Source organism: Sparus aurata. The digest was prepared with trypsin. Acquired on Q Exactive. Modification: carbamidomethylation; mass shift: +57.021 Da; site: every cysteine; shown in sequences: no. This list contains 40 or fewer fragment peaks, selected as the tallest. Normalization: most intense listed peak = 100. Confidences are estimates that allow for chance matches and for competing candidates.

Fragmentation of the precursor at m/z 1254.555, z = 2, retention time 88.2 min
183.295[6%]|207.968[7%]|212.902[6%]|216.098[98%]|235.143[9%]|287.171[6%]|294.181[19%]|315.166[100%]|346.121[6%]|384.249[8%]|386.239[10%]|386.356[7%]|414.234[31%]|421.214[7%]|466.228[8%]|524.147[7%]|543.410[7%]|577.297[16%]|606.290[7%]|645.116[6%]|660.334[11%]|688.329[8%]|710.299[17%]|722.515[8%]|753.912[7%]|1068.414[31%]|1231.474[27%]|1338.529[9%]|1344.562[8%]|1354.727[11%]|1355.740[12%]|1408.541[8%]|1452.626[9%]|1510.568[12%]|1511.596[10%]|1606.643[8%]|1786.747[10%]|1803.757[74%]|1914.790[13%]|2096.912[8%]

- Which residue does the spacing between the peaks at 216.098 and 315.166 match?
  The difference is 99.068, which corresponds to valine (V), residue mass 99.068.

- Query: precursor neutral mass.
  Neutral mass: 2507.095 Da; formula: (m/z − 1.00728) × 2.

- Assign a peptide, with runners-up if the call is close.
  TNVVYQPTSSSLYGGEDEDGDFK - almost certain

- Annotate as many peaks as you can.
    315.166 b3
  216.098 b2
  1803.757 y17
  1068.414 y10
  414.234 b4
  1231.474 y11
  294.181 y2
  710.299 y6
  577.297 b5
  1914.790 y18-NH3
  386.239 a4
  688.329 b6-NH3
  466.228 y4
  1344.562 y12
  287.171 a3

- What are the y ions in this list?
  y2, y4, y6, y10, y11, y12 and y17.

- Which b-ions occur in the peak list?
  b2, b3, b4 and b5.